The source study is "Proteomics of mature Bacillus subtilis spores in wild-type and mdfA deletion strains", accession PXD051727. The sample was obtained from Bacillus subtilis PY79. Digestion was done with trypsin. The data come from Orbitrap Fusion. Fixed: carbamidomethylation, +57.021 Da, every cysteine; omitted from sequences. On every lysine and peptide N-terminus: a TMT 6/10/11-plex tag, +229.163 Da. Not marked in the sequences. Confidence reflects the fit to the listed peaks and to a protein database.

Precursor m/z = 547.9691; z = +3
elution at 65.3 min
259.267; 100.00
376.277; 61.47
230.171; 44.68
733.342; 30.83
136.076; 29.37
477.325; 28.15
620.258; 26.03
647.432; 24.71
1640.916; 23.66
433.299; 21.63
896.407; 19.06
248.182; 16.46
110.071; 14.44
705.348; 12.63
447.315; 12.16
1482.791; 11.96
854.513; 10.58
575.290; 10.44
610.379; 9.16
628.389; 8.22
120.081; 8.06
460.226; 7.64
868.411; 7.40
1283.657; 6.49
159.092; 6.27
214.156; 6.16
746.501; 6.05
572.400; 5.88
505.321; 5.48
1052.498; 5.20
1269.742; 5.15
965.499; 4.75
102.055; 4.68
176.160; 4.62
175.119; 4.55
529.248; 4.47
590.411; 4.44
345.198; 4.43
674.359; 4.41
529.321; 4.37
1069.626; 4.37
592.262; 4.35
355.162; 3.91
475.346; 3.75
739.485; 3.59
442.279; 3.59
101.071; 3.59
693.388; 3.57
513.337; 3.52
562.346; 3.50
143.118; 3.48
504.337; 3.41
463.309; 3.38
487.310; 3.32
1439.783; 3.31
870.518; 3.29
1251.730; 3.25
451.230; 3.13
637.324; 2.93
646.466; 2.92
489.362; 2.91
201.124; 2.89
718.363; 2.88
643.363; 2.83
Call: DDCLYVGITK (prob. 99%)
Mods: only the fixed ones; Molecular formula: C67[13C]8H122N14[15N]2O22S; Monoisotopic mass: 1640.8849 Da; Bond coverage: 9 of 9; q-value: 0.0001; Species: Bacillus subtilis; Precursor neutral mass: 1640.885 Da; Order not shown by the fragments: none
Ion assignments: 136.076 -> immonium Y, 230.171 -> intact tag, 345.198 -> b1, 376.277 -> y1, 460.226 -> b2, 477.325 -> y2, 572.400 -> y3-H2O, 590.411 -> y3, 592.262 -> a3, 620.258 -> b3, 647.432 -> y4, 705.348 -> a4, 733.342 -> b4, 746.501 -> y5, 868.411 -> a5, 896.407 -> b5, 1052.498 -> b7